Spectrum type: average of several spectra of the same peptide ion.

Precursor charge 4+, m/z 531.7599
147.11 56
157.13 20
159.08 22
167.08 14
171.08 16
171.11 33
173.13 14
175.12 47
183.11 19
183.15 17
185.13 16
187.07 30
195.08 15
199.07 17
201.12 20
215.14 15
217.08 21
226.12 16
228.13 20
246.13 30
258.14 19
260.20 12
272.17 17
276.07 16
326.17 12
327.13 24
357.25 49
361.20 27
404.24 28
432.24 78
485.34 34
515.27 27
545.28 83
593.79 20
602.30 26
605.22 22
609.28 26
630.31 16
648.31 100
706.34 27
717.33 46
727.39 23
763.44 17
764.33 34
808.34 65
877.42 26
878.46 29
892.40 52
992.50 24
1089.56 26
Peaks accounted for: y1+ (147.11) | y2+ (260.20) | y3+ (357.25) | y4+ (485.34) | y6+ (763.44) | y7+ (878.46) | y8+ (992.50) | y9+ (1089.56) | y9++ (545.28) | y10++ (602.30) | b3+ (361.20) | b4+ (432.24) | b6+ (648.31) | b7+ (808.34) | y10-NH3++ (593.79) | b5-H2O+ (515.27) | b5-H2O++ (258.14) | b6-H2O+ (630.31) | a4+ (404.24) | internal-TD-H2O (199.07) | internal-TD (217.08) | internal-IN (228.13) | internal-DC[Carbamidomethyl] (276.07) | internal-PND (327.13) | internal-PNDYD (605.22)
Putative IDs:
1) RFGATDC[Carbamidomethyl]INPNDYDKPIK (almost certain)
PTMs: carbamidomethylation on C7 | Chemical formula: C92H142N26O30S | Monoisotopic mass: 2123.0106 Da | Cleavages seen: 13 of 17 | Protein's organism: Escherichia coli

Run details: The sample derives from Escherichia coli. These are HCD spectra.